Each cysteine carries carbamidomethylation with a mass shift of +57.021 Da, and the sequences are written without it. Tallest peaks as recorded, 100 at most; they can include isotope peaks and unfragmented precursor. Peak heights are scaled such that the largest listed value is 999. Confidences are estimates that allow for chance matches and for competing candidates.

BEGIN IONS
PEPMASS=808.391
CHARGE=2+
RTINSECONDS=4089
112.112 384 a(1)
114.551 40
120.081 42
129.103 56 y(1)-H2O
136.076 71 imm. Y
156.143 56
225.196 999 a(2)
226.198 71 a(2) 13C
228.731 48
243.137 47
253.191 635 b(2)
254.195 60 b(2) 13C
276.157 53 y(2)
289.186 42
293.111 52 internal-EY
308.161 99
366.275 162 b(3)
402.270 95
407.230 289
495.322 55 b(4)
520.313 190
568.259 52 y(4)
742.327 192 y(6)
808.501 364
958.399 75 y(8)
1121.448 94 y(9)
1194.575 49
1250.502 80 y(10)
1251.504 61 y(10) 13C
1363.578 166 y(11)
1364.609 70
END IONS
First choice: [Delta:H(2)C(2)]-LLLEYTDSSYEEK
Posterior probability: 85%
Competing matches: none of these (confidence 15%)
Modifications: an acetaldehyde adduct on the N-terminus
Share of listed intensity explained: 70%
Backbone bonds with an ion: 7 of 12
Order not fixed by the main ion series: L1-L2, T6-D7, Y10-E11, E12-K13

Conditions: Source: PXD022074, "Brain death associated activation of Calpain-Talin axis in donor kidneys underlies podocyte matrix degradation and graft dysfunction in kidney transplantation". Sample source (organism): Homo sapiens. Experimental condition: run type: fraction series; material: kidney cortex biopsy, pooled; fraction: gel slice 19. Cleaved with trypsin. Which instrument? Q Exactive HF.